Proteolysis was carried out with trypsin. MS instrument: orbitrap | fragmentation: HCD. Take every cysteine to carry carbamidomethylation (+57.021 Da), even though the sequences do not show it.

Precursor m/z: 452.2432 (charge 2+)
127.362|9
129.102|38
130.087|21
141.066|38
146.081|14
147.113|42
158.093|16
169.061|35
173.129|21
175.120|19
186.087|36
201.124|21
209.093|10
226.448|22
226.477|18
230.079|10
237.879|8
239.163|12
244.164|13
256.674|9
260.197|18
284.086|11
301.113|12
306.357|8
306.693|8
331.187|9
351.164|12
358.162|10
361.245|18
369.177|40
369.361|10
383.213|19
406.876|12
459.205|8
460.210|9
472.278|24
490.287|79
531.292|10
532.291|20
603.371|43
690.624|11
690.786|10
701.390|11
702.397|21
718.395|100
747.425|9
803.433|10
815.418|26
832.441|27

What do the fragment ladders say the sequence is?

Precursor neutral mass is 902.472 Da (m/z 452.2432, charge state 2+).

Starting from water plus a proton (19.018), the y series reads from the C-terminus:
y1 147.113: +128.095 = K
y2 260.197: +113.084 = L/I
y3 361.245: +101.048 = T
y4 490.287: +129.042 = E
y5 603.371: +113.084 = L/I
y6 718.395: +115.024 = D
y7 832.441: +114.046 = N
Subtracting the last y ion from MH+: 71.04 = A

b series from the N-terminal end, starting value H+ (1.007):
b2 186.087: +185.080 = a gap consistent with A + N, or G + Q
b3 301.113: +115.026 = D

The spectrum matches ANDIETLK, whose calculated mass is 902.471 Da. Telling L from I takes more than these masses.

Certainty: very strong
Identified fragments: y1-18 129.102, y1-17 130.087, y1 147.113, a2 158.093, b2-17 169.061, b2 186.087, int. ND 230.079, y2 260.197, b3-17 284.086, b3 301.113, int. DIE 358.162, y3 361.245, y4-18 472.278, y4 490.287, y5 603.371, y6 718.395, y7-17 815.418, y7 832.441